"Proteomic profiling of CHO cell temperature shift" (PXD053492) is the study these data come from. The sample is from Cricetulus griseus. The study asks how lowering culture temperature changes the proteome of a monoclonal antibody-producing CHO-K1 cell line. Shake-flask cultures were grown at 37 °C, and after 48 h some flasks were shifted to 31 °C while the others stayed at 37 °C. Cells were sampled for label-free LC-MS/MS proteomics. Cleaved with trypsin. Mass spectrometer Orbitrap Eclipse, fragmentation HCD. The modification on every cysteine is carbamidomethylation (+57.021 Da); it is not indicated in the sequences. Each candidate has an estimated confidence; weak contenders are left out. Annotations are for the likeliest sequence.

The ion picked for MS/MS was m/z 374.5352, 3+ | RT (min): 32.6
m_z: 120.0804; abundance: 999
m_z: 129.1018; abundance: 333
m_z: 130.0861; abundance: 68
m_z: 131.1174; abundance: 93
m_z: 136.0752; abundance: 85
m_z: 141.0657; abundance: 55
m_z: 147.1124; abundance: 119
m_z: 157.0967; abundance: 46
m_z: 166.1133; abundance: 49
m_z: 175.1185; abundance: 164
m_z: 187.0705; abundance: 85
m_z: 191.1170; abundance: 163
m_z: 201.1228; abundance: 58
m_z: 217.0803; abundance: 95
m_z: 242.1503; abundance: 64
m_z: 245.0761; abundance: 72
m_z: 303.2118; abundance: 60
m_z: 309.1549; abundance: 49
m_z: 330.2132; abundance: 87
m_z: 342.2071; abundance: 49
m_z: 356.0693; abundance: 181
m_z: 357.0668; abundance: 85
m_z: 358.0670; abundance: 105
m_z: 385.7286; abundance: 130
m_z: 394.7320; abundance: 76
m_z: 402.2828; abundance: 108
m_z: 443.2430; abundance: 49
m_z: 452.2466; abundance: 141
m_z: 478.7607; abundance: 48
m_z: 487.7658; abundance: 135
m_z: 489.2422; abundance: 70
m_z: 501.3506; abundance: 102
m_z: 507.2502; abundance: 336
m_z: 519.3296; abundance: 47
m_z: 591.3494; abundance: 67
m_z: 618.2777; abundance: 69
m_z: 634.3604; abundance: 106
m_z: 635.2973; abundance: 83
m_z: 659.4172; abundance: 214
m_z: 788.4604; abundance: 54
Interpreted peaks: 175.1185: y1; 303.2118: y2; 402.2828: y3; 501.3506: y4; 659.4172: y6; 330.2132: y6++; 788.4604: y7; 394.7320: y7++; 452.2466: y8++; 487.7658: y9++; 385.7286: y7-H2O++; 443.2430: y8-H2O++; 478.7607: y9-H2O++; 191.1170: a2; 187.0705: internal AD; 201.1228: internal TV; 217.0803: internal DE-CO; 245.0761: internal DE; 120.0804: immonium F
Putative peptide: FADEGTVVKR - secure
Monoisotopic mass: 1120.5877 Da | Precursor error: -3.5 ppm | Explained intensity: 57% | Cleavages seen: 8 of 9 | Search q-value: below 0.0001 | Neutral mass: 1120.584 Da